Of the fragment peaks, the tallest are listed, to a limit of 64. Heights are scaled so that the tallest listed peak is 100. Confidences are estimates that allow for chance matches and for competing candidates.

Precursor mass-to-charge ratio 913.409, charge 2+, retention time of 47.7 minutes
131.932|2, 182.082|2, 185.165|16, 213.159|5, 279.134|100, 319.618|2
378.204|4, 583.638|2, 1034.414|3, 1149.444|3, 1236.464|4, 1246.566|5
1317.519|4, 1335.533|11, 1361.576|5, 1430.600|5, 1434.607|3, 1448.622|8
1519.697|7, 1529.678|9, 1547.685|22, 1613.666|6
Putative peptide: TYNMIQYYQNDIPY
Match confidence: 60%
Precursor neutral mass: 1824.803 Da
Marked peaks: y1 = 182.082; y2 = 279.134; b11 = 1434.607; a12 = 1519.697; b12-H2O = 1529.678; b12 = 1547.685

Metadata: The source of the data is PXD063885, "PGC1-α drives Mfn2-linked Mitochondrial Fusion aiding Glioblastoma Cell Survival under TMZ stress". The sample is from Homo sapiens. Protein cleavage by trypsin. Acquisition: HCD on Orbitrap Exploris 240.